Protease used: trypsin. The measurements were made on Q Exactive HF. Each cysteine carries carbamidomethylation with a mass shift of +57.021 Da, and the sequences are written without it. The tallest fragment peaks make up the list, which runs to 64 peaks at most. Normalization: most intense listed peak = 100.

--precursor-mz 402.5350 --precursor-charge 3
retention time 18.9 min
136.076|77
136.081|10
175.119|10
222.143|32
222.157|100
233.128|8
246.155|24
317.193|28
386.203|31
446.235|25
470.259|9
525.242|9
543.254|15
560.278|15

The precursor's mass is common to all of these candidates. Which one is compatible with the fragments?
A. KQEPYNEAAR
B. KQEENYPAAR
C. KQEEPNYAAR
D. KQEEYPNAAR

A, peptide KQEPYNEAAR. Matching the b and y ions to the spectrum gives 6 for A, 4 for B, 4 for C and 4 for D.

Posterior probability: 0.99
Peaks accounted for: 136.076 -> imm Y; 386.203 -> b(3); 317.193 -> y(3); 446.235 -> y(4); 246.155 -> y(2); 543.254 -> y(5)-17; 560.278 -> y(5); 175.119 -> y(1); 233.128 -> b(4)-18^2+